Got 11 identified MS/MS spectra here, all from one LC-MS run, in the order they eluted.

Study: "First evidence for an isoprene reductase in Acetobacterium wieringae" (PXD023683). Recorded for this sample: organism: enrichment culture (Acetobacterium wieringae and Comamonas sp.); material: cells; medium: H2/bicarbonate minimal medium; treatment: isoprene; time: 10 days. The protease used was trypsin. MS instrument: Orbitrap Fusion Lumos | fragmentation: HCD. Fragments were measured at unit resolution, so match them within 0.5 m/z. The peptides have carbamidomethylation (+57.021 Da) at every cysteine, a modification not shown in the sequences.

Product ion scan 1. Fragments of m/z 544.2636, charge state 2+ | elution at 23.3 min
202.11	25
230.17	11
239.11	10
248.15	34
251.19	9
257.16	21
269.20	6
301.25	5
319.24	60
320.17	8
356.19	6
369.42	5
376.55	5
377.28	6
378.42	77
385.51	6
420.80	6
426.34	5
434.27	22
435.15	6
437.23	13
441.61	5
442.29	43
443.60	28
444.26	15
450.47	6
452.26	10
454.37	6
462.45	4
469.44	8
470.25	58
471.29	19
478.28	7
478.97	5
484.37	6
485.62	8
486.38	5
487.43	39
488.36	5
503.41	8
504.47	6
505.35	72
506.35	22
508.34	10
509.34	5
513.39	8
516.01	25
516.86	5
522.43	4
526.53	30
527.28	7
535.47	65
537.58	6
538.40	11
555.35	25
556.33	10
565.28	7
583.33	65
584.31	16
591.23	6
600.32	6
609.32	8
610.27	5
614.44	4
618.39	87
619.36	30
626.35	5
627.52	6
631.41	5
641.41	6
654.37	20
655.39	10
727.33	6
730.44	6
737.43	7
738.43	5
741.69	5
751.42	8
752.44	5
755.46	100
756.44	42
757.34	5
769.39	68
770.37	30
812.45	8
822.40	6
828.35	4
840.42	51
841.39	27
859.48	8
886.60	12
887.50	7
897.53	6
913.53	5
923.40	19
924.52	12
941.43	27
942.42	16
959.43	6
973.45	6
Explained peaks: b3 at 202.11, y2-H2O at 230.17, y2 at 248.15, y3 at 319.24, y7^2 at 378.42, y4 at 434.27, y4 iso1 at 435.15, b5-H2O at 452.26, b5 at 470.25, b5 iso1 at 471.29, y9^2 at 487.43, y5 at 505.35, y5 iso1 at 506.35, y10^2 at 516.01, precursor-H2O^2 at 535.47, a6 at 555.35, b6-H2O at 565.28, b6 at 583.33, b6 iso1 at 584.31, y6-H2O at 600.32, y6 at 618.39, y6 iso1 at 619.36, a7 at 626.35, b7 at 654.37, b7 iso1 at 655.39, y7-H2O at 737.43, b8-H2O at 751.42, b8-H2O iso1 at 752.44, y7 at 755.46, y7 iso1 at 756.44, b8 at 769.39, b8 iso1 at 770.37, a9 at 812.45, b9-H2O at 822.40, b9 at 840.42, b9 iso1 at 841.39, y8 at 886.60, y8 iso1 at 887.50, b10-H2O at 923.40, b10-H2O iso1 at 924.52, b10 at 941.43, b10 iso1 at 942.42, y9 at 973.45
Ranking:
  GGSMHIADATK (99%)
Chemical formula: C44H74N14O16S; Precursor error: -0.1 ppm; Observed mass: 1086.513 Da

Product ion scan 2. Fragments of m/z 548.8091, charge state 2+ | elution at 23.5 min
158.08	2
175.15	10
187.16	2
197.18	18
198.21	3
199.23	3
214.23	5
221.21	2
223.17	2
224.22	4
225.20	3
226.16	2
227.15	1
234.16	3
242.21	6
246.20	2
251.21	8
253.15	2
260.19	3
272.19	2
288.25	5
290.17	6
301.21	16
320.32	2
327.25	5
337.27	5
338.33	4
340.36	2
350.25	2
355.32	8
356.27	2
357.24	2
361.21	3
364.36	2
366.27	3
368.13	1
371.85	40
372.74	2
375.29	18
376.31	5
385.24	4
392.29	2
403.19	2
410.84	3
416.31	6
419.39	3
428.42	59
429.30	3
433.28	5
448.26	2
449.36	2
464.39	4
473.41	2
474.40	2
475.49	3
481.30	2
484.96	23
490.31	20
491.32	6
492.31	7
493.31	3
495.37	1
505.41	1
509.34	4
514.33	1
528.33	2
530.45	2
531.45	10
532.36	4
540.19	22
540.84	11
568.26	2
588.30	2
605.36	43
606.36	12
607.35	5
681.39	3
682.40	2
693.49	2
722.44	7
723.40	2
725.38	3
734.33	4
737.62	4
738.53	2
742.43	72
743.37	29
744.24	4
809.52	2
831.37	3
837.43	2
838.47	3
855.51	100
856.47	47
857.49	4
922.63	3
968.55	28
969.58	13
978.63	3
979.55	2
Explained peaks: y1 at 175.15, a2 at 214.23, b2-H2O at 224.22, b2 at 242.21, y2 at 288.25, a3 at 327.25, b3-H2O at 337.27, b3 at 355.32, b3 iso1 at 356.27, y6^2 at 371.85, y3 at 375.29, y3 iso1 at 376.31, y7^2 at 428.42, a4 at 464.39, b4-H2O at 474.40, y8^2 at 484.96, y4 at 490.31, y4 iso1 at 491.32, b4 at 492.31, b4 iso1 at 493.31, precursor-H2O^2 at 540.19, y5 at 605.36, y5 iso1 at 606.36, b6 at 722.44, b6 iso1 at 723.40, y6-NH3 at 725.38, y6 at 742.43, y6 iso1 at 743.37, b7 at 809.52, y7-NH3 at 838.47, y7 at 855.51, y7 iso1 at 856.47, b8 at 922.63, y8 at 968.55, y8 iso1 at 969.58
Ranking:
  KILHDDSLR (99%)
Chemical formula: C47H81N15O15; Precursor error: -0.0 ppm; Observed mass: 1095.604 Da

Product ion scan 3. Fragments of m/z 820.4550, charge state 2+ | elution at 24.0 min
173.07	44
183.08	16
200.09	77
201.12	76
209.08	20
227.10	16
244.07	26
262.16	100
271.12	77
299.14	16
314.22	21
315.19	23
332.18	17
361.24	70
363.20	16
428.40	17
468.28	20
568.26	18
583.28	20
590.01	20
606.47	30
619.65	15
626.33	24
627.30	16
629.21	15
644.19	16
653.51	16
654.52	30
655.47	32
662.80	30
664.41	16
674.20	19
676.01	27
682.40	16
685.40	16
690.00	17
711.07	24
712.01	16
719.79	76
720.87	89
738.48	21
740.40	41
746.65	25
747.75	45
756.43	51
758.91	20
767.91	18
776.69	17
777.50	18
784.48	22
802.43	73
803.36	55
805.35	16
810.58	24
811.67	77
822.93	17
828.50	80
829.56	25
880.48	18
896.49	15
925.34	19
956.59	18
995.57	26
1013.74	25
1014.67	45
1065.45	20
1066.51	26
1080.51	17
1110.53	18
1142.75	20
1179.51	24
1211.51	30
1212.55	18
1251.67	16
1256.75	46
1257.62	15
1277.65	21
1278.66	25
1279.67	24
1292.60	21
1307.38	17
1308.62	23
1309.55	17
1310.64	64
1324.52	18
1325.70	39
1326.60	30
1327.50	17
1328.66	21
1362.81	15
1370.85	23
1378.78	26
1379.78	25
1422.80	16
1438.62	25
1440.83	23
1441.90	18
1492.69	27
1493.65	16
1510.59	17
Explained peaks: b2-NH3 at 183.08, b2 at 200.09, y2 at 262.16, b3 at 271.12, y3 at 361.24, b6 at 627.30, y12^2 at 685.40, y13^2 at 720.87, precursor-H2O^2 at 811.67, y7 at 828.50, y7 iso1 at 829.56, y8 at 956.59, y9-H2O at 995.57, y9 at 1013.74, y10 at 1142.75, a12 at 1251.67, y11 at 1256.75, y11 iso1 at 1257.62, b13 at 1378.78, b13 iso1 at 1379.78, y13-H2O at 1422.80, y13 at 1440.83, y13 iso1 at 1441.90
Ranking:
  AQALNEGKPEKIVDK (99%)
Chemical formula: C71H122N20O24; Precursor error: +0.8 ppm; Observed mass: 1638.895 Da

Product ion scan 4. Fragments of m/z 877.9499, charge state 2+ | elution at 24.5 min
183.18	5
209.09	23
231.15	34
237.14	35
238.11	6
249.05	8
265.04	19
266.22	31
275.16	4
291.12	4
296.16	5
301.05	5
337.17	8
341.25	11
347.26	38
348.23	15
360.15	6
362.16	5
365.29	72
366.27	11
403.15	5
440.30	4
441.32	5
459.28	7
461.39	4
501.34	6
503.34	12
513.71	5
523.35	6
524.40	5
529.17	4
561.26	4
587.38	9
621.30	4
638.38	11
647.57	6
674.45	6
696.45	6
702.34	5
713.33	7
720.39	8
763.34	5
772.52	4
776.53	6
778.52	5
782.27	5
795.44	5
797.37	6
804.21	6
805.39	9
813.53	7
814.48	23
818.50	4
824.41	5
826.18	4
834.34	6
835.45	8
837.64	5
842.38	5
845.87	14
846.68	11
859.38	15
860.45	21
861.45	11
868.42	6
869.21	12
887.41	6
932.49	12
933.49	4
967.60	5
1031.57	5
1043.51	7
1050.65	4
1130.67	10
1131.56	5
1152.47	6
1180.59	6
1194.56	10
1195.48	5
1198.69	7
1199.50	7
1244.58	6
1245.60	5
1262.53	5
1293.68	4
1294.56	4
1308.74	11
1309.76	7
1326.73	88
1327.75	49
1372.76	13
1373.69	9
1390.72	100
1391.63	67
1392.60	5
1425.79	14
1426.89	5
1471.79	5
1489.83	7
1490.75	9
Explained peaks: b2-NH3 at 249.05, b2 at 266.22, a3 at 337.17, y3 at 341.25, b3-H2O at 347.26, b3 at 365.29, b3 iso1 at 366.27, y4 at 440.30, b5 at 561.26, y5 at 587.38, y11-H2O^2 at 638.38, a6 at 696.45, y6 at 702.34, y7-H2O at 813.53, precursor-H2O^2 at 869.21, y8 at 932.49, y8 iso1 at 933.49, y9 at 1031.57, y10 at 1194.56, y10 iso1 at 1195.48, y11 at 1293.68, y11 iso1 at 1294.56, y12-H2O at 1372.76, y12-H2O iso1 at 1373.69, y12 at 1390.72, y12 iso1 at 1391.63, y13 at 1489.83
Ranking:
  KHVPVYVTEDM(ox)VGHK (99%)
Chemical formula: C78H123N21O23S; Precursor error: +1.8 ppm; Observed mass: 1753.885 Da

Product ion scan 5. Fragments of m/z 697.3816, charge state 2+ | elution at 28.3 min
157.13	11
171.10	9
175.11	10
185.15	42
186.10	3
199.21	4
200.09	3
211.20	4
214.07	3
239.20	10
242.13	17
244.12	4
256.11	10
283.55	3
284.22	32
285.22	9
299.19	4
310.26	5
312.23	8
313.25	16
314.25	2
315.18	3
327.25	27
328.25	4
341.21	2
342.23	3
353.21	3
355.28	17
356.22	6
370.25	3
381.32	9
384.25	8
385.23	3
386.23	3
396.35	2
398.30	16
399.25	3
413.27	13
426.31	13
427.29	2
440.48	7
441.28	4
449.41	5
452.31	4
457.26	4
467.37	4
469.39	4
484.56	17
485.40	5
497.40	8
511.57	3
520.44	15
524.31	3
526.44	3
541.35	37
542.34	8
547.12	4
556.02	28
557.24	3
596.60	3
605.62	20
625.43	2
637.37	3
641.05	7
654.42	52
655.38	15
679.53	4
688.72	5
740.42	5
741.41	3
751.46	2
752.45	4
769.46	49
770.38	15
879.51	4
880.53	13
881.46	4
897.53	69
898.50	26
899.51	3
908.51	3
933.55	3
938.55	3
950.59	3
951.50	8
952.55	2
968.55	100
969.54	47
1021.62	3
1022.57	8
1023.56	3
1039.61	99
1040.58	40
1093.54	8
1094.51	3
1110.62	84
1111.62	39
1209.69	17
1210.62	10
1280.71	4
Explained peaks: y1-H2O or a2 at 157.13, y1 at 175.11, b2 at 185.15, a3 at 256.11, b3 at 284.22, y2 at 312.23, a4 at 327.25, b4 at 355.28, b4 iso1 at 356.22, y3-NH3 at 396.35, a5 at 398.30, y3 at 413.27, b5 at 426.31, b5 iso1 at 427.29, y4-NH3 at 467.37, a6 at 469.39, b6 at 497.40, y10^2 at 520.44, y5-NH3 at 524.31, y5 at 541.35, y5 iso1 at 542.34, y11^2 at 556.02, y12^2 at 605.62, b7 at 625.43, y6-NH3 at 637.37, y6 at 654.42, y6 iso1 at 655.38, b8 at 740.42, b8 iso1 at 741.41, y7-H2O at 751.46, y7-NH3 at 752.45, y7 at 769.46, y7 iso1 at 770.38, y8-H2O at 879.51, y8-NH3 at 880.53, y8-NH3 iso1 at 881.46, y8 at 897.53, y8 iso1 at 898.50, y9-H2O at 950.59, y9-NH3 at 951.50, y9-NH3 iso1 at 952.55, y9 at 968.55, y9 iso1 at 969.54, y10-H2O at 1021.62, y10-NH3 at 1022.57, y10-NH3 iso1 at 1023.56, y10 at 1039.61, y10 iso1 at 1040.58, y11-NH3 at 1093.54, y11-NH3 iso1 at 1094.51, y11 at 1110.62, y11 iso1 at 1111.62, y12 at 1209.69, y12 iso1 at 1210.62, y13 at 1280.71
Ranking:
  LAVAAAQDLGATHR (99%)
Chemical formula: C59H100N20O19; Precursor error: +0.9 ppm; Observed mass: 1392.749 Da

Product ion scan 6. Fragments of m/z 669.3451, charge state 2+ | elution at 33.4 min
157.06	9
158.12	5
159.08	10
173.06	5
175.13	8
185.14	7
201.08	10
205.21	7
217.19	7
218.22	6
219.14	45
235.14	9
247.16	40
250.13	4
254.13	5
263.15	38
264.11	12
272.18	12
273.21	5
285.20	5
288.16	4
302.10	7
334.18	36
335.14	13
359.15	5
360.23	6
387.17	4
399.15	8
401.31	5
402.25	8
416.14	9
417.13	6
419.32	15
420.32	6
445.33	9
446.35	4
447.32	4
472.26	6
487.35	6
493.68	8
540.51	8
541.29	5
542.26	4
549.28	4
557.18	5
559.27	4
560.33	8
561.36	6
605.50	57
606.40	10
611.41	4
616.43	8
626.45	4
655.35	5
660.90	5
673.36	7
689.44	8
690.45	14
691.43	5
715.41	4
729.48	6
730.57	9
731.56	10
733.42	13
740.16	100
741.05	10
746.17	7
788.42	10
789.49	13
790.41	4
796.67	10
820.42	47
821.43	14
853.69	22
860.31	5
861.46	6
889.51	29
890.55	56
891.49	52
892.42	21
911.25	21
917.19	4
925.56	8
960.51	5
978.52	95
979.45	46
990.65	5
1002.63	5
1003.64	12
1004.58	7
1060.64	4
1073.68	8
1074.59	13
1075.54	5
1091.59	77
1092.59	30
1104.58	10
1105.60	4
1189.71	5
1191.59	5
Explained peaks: y1-H2O at 157.06, y1 at 175.13, a2 at 219.14, b2 at 247.16, y2-H2O at 254.13, y2 at 272.18, b3 at 360.23, y3-H2O at 401.31, y3 at 419.32, y3 iso1 at 420.32, b4 at 447.32, y5 or b6 at 605.50, y6 or b7 at 733.42, b8 at 790.41, y7 at 820.42, y7 iso1 at 821.43, y8 at 891.49, y8 iso1 at 892.42, y9-H2O at 960.51, y9 at 978.52, y9 iso1 at 979.45, y10-H2O at 1073.68, y10-NH3 at 1074.59, y10-NH3 iso1 at 1075.54, y10 at 1091.59, y10 iso1 at 1092.59
Ranking:
  FVISASQGEFPR (99%)
Chemical formula: C61H92N16O18; Precursor error: -1.4 ppm; Observed mass: 1336.676 Da

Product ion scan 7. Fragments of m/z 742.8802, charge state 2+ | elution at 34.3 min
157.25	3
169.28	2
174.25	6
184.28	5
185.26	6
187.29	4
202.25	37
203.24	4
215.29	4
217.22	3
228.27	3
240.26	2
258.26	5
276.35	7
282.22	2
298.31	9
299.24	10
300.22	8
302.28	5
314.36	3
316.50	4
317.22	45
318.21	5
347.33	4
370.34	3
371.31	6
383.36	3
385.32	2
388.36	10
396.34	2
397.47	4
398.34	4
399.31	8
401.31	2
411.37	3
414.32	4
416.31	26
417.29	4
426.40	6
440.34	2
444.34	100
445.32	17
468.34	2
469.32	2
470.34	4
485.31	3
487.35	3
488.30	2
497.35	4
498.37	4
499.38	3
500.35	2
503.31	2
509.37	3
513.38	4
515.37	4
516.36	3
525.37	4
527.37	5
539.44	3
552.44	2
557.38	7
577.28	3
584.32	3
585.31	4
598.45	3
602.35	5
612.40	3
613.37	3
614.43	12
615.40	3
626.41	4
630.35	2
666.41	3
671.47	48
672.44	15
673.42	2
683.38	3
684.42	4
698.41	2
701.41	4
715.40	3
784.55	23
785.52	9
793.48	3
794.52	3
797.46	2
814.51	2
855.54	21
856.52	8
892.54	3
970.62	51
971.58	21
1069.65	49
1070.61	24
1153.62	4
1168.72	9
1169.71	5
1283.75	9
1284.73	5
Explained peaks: a2 at 174.25, b2 at 202.25, y2-H2O at 258.26, y2 at 276.35, b3-H2O at 299.24, b3 at 317.22, y3 at 347.33, a4 at 388.36, b4-NH3 at 399.31, b4 at 416.31, b4 iso1 at 417.29, y4-H2O at 426.40, y4 at 444.34, y4 iso1 at 445.32, a5 at 487.35, b5-H2O at 497.35, b5-NH3 at 498.37, b5 at 515.37, y5-H2O at 539.44, y5 at 557.38, a6 at 602.35, b6-H2O at 612.40, y6 at 614.43, y6 iso1 at 615.40, b6 at 630.35, y7 at 671.47, y7 iso1 at 672.44, b7-H2O at 683.38, b7-NH3 at 684.42, b7 at 701.41, y8 at 784.55, y8 iso1 at 785.52, b8-NH3 at 797.46, b8 at 814.51, y9 at 855.54, y9 iso1 at 856.52, y10 at 970.62, y10 iso1 at 971.58, y11 at 1069.65, y11 iso1 at 1070.61, y12 at 1168.72, y12 iso1 at 1169.71, y13 at 1283.75, y13 iso1 at 1284.73
Ranking:
  NSDVVDALGGLPAEK (99%)
Chemical formula: C63H105N17O24; Precursor error: -4.0 ppm; Observed mass: 1483.746 Da

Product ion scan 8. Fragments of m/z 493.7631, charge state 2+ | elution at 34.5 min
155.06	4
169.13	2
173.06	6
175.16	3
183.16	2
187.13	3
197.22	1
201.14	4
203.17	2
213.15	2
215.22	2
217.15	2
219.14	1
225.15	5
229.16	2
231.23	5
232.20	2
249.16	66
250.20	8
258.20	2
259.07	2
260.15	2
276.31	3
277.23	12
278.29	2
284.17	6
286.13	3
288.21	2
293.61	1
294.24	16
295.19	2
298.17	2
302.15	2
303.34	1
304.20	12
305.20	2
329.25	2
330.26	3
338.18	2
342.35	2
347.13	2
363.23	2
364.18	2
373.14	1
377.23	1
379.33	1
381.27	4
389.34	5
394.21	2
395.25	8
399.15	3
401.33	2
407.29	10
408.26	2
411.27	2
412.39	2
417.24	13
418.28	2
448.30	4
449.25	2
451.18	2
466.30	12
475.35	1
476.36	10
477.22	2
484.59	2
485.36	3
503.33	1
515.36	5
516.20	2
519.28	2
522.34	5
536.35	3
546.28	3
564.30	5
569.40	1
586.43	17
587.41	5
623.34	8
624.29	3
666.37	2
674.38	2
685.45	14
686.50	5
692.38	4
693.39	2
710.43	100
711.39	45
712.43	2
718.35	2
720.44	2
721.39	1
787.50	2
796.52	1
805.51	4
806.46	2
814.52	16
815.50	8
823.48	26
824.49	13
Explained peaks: a2 at 249.16, b2 at 277.23, y2 at 294.24, y3-H2O at 389.34, y3 at 407.29, y3 iso1 at 408.26, y4 at 522.34, y5 at 623.34, y5 iso1 at 624.29, y6-H2O at 692.38, y6 at 710.43, y6 iso1 at 711.39, y7-H2O at 805.51, y7 at 823.48, y7 iso1 at 824.49
Ranking:
  YLSTDLFK (99%)
Chemical formula: C47H71N9O14; Precursor error: -0.4 ppm; Observed mass: 985.512 Da

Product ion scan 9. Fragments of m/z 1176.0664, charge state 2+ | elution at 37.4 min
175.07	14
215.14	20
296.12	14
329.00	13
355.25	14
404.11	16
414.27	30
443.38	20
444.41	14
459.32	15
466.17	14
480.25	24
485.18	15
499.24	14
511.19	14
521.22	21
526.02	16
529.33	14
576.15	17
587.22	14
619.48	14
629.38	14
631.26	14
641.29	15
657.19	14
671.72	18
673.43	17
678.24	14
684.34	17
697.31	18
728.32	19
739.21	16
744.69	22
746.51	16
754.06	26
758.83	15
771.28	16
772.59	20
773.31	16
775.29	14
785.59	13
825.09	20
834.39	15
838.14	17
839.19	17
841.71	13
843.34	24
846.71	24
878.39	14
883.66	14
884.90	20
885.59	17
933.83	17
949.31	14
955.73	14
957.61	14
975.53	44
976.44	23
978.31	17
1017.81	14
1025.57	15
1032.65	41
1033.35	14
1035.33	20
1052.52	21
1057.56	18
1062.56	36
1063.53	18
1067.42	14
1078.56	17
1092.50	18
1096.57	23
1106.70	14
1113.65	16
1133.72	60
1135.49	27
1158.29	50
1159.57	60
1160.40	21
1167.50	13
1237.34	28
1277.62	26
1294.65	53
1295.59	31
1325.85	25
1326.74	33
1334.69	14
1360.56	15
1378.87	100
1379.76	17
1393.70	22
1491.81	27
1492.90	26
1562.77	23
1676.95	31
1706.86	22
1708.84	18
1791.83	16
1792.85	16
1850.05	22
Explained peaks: y1 at 175.07, y4 at 521.22, y13^2 at 746.51, y16^2 at 839.19, b10-NH3 at 843.34, y7 at 878.39, y8 at 975.53, y8 iso1 at 976.44, b12-NH3 at 1057.56, y9 at 1062.56, y9 iso1 at 1063.53, y10-NH3 at 1159.57, y10-NH3 iso1 at 1160.40, y11 at 1277.62, y12 at 1378.87, y12 iso1 at 1379.76, y13 at 1491.81, y13 iso1 at 1492.90, y14 at 1562.77, y16 at 1676.95, y17 at 1791.83, y17 iso1 at 1792.85
Ranking:
  NLGAFGDGGAITTNSPELDQAFR (99%)
Chemical formula: C101H155N29O36; Precursor error: -0.3 ppm; Observed mass: 2350.118 Da

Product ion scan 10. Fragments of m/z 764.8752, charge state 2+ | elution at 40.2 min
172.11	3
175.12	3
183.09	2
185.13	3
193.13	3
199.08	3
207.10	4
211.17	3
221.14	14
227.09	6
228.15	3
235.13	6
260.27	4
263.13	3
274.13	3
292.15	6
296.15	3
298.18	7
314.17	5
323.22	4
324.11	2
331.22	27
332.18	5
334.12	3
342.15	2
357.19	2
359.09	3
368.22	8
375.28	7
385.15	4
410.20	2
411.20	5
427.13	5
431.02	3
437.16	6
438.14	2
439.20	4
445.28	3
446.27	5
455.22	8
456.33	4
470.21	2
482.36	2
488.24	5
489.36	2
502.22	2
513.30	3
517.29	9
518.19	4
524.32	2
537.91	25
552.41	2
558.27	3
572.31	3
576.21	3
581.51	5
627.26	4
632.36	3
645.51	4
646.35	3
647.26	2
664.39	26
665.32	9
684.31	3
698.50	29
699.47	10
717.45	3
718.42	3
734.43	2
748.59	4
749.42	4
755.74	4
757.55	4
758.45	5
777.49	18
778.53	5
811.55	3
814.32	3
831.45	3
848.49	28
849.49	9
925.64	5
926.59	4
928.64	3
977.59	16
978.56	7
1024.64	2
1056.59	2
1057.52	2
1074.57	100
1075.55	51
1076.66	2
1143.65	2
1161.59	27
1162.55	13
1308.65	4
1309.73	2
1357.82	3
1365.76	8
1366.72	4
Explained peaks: y1 at 175.12, a2 at 193.13, b2 at 221.14, y2 at 274.13, y3-NH3 at 314.17, y3 at 331.22, b3 at 368.22, a4 at 427.13, b4-H2O at 437.16, b4-H2O iso1 at 438.14, y4 at 446.27, b4 at 455.22, y5 at 517.29, y5 iso1 at 518.19, a5 at 524.32, y10^2 at 537.91, b5 at 552.41, y6 at 664.39, y6 iso1 at 665.32, b7-H2O at 734.43, y7 at 777.49, y7 iso1 at 778.53, y8-NH3 at 831.45, y8 at 848.49, y8 iso1 at 849.49, y9 at 977.59, y9 iso1 at 978.56, y10-H2O at 1056.59, y10-NH3 at 1057.52, y10 at 1074.57, y10 iso1 at 1075.55, y11-H2O at 1143.65, y11 at 1161.59, y11 iso1 at 1162.55, y12 at 1308.65, y12 iso1 at 1309.73, y13 at 1365.76, y13 iso1 at 1366.72
Ranking:
  YGFSPEALFADGVR (99%)
Chemical formula: C71H101N17O21; Precursor error: +0.0 ppm; Observed mass: 1527.736 Da

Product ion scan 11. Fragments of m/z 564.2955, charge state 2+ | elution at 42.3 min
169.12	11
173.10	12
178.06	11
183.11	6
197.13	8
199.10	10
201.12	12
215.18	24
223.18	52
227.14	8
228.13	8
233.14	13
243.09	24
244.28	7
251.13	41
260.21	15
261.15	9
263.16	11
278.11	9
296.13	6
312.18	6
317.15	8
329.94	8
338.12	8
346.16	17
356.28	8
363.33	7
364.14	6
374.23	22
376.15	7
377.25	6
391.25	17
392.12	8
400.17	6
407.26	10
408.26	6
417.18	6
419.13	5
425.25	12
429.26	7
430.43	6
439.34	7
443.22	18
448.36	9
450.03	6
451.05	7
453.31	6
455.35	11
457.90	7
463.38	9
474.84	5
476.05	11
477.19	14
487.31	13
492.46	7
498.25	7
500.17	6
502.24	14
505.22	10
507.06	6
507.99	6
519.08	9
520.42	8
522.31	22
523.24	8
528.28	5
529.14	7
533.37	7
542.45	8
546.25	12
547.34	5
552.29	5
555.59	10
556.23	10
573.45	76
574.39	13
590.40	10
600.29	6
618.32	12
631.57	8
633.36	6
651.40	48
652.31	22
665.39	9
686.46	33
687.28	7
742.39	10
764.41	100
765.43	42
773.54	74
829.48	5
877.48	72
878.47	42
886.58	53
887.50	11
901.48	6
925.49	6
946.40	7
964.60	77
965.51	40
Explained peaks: a2 at 223.18, b2-H2O at 233.14, b2 at 251.13, y2 at 260.21, b3-H2O at 346.16, y3-NH3 at 374.23, y3 at 391.25, b4 at 477.19, y4-NH3 at 505.22, y4 at 522.31, y4 iso1 at 523.24, precursor-H2O^2 at 555.59, y5-H2O at 633.36, y5 at 651.40, y5 iso1 at 652.31, y6 at 764.41, y6 iso1 at 765.43, y7 at 877.48, y7 iso1 at 878.47, y8 at 964.60, y8 iso1 at 965.51
Ranking:
  YSILEMMLK (99%)
Chemical formula: C51H86N10O14S2; Precursor error: -0.2 ppm; Observed mass: 1126.576 Da